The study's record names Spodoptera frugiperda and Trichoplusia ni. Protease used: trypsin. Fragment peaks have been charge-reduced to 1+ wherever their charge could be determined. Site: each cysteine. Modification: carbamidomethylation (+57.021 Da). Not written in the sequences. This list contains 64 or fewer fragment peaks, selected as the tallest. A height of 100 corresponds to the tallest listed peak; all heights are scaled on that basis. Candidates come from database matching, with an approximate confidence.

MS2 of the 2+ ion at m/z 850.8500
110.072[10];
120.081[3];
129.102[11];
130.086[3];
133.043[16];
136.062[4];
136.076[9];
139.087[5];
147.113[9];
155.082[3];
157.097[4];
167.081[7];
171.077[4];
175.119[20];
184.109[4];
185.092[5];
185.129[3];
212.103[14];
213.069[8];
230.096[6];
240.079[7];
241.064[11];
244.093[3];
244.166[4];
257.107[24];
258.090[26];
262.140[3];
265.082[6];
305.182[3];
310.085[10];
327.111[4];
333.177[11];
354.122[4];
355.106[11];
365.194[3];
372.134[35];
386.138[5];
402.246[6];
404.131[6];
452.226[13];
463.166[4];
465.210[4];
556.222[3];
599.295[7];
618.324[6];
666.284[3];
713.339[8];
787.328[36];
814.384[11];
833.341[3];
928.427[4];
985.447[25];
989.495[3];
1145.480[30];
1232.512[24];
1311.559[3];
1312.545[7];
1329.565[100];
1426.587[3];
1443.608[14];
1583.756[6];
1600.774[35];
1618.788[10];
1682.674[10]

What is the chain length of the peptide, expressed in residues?
Residue count: 14.

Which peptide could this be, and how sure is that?
- CPNPSCGNTNFSW[+3.9949]R (0.90)

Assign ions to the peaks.
175.119 -> y1 | 365.194 -> y2 | 452.226 -> y3 | 599.295 -> y4 | 713.339 -> y5 | 814.384 -> y6 | 928.427 -> y7 | 985.447 -> y8 | 1145.480 -> y9 | 1232.512 -> y10 | 1329.565 -> y11 | 1443.608 -> y12 | 258.090 -> b2 | 372.134 -> b3 | 556.222 -> b5 | 1311.559 -> y11-H2O | 1312.545 -> y11-NH3 | 1426.587 -> y12-NH3 | 240.079 -> b2-H2O | 354.122 -> b3-H2O | 355.106 -> b3-NH3 | 133.043 -> a1 | 230.096 -> a2 | 157.097 -> internal-PS-CO | 167.081 -> internal-PS-H2O | 184.109 -> internal-PN-CO | 185.092 -> internal-PS | 212.103 -> internal-PN | 120.081 -> immonium F